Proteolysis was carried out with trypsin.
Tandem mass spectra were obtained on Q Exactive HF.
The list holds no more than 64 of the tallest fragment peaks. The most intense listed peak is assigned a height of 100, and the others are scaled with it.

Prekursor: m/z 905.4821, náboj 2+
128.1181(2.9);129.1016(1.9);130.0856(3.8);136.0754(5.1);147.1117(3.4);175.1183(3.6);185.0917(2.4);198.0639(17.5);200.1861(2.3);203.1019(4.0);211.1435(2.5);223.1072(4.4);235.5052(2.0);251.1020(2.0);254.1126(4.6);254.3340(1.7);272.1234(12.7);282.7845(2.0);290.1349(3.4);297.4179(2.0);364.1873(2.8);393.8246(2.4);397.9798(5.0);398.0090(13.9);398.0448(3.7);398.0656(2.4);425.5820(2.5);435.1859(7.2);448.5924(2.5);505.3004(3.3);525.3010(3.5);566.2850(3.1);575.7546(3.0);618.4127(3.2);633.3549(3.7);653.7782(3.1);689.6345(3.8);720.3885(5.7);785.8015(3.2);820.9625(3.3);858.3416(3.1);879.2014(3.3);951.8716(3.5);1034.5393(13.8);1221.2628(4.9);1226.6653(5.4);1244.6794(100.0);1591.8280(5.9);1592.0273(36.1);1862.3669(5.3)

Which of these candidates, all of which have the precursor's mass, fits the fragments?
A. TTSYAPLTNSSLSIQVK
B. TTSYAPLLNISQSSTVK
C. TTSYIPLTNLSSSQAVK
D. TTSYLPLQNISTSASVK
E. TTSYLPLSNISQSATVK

Candidate E. Matching b and y ions: 3 for A, 3 for B, 6 for C, 6 for D and 9 for E.

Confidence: confident
Peaks accounted for:
mz,ion
147.1117,y1+
505.3004,y5+
633.3549,y6+
720.3885,y7+
1034.5393,y10+
1244.6794,y12+
203.1019,b2+
290.1349,b3+
566.2850,b5+
129.1016,y1-H2O+
130.0856,y1-NH3+
1226.6653,y12-H2O+
185.0917,b2-H2O+
272.1234,b3-H2O+
435.1859,b4-H2O+
211.1435,internal LP
223.1072,internal SY-CO
251.1020,internal SY
364.1873,internal SYL
525.3010,internal PLSNI
136.0754,Imm-Y